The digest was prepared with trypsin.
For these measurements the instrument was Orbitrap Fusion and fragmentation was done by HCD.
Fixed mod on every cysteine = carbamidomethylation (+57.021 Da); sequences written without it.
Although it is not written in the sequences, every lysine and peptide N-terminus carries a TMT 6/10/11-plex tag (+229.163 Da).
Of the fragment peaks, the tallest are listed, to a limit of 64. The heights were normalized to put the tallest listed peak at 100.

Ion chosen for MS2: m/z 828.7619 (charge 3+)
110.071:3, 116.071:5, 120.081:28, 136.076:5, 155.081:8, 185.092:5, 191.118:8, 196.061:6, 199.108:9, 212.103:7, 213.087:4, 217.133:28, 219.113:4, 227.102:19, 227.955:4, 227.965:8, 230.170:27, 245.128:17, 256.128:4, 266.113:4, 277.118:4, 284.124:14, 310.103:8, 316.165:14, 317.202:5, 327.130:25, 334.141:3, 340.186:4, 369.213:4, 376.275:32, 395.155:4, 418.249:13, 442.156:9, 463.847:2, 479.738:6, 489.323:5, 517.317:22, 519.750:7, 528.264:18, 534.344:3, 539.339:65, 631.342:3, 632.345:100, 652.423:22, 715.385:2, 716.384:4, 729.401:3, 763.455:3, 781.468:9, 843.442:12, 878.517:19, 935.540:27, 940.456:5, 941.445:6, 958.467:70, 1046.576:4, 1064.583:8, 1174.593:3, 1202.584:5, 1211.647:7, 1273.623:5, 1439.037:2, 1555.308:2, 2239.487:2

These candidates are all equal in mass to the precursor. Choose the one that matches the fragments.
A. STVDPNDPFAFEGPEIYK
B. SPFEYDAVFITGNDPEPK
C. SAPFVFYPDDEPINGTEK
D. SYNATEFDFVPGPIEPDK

The answer is A, STVDPNDPFAFEGPEIYK. Matches (b and y ions) = 18 for A, 2 for B, 2 for C and 2 for D.

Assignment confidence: secure
Matched peaks:
376.275 → y1
539.339 → y2
652.423 → y3
781.468 → y4
878.517 → y5
935.540 → y6
1064.583 → y7
1211.647 → y8
715.385 → y10^2
317.202 → b1
418.249 → b2
517.317 → b3
632.345 → b4
729.401 → b5
843.442 → b6
958.467 → b7
1202.584 → b9
1273.623 → b10
763.455 → y4-H2O
1046.576 → y7-H2O
940.456 → b7-H2O
941.445 → b7-NH3
489.323 → a3
1174.593 → a9
155.081 → internal GP
185.092 → internal DP-CO
191.118 → internal FA-CO
199.108 → internal PE-CO
212.103 → internal PN
213.087 → internal DP
217.133 → internal PF-CO
219.113 → internal FA
227.102 → internal PE
245.128 → internal PF
266.113 → internal EGP-H2O
277.118 → internal FE
284.124 → internal EGP
316.165 → internal PFA
327.130 → internal DPN
334.141 → internal FEG
340.186 → internal PEI
442.156 → internal DPND
120.081 → Imm-F
136.076 → Imm-Y
230.170 → whole tag